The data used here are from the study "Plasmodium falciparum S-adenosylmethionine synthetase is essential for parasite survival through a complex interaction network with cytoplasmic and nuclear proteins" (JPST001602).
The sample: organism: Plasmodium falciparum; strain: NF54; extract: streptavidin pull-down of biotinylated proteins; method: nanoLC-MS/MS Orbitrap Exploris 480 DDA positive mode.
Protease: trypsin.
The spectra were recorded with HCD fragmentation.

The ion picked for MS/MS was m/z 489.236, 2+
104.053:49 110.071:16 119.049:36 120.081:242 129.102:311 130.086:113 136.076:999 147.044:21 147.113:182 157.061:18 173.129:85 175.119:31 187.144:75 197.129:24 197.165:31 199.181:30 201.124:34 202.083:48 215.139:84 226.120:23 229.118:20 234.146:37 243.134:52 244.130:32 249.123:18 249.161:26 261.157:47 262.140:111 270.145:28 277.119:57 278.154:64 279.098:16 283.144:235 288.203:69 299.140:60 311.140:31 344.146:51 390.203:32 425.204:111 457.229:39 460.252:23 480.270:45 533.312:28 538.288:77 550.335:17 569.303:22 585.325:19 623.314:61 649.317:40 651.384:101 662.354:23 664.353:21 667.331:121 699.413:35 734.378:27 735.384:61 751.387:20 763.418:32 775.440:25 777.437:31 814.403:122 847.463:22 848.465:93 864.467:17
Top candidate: YFELYDK
Reliability: 99%
Monoisotopic mass: 976.4542 Da
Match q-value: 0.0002
Ions assigned:
104.053 49 ?
110.071 16 ?
119.049 36 ?
120.081 242 imm. F
129.102 311 y1-H2O
130.086 113 y1-NH3
136.076 999 imm. Y
147.044 21 ?
147.113 182 y1
157.061 18 ?
173.129 85 ?
175.119 31 ?
187.144 75 ?
197.129 24 ?
197.165 31 ?
199.181 30 ?
201.124 34 ?
202.083 48 ?
215.139 84 int EL-CO
226.120 23 ?
229.118 20 ?
234.146 37 ?
243.134 52 int EL
244.130 32 y2-H2O
249.123 18 int FE-CO
249.161 26 ?
261.157 47 ?
262.140 111 y2
270.145 28 ?
277.119 57 int FE
278.154 64 ?
279.098 16 int YD
283.144 235 a2
288.203 69 ?
299.140 60 ?
311.140 31 b2
344.146 51 ?
390.203 32 int FEL
425.204 111 y3
457.229 39 ?
460.252 23 ?
480.270 45 ?
533.312 28 ?
538.288 77 y4
550.335 17 ?
569.303 22 ?
585.325 19 ?
623.314 61 ?
649.317 40 y5-H2O
651.384 101 ?
662.354 23 ?
664.353 21 ?
667.331 121 y5
699.413 35 ?
734.378 27 ?
735.384 61 ?
751.387 20 ?
763.418 32 ?
775.440 25 ?
777.437 31 ?
814.403 122 y6
847.463 22 ?
848.465 93 ?
864.467 17 ?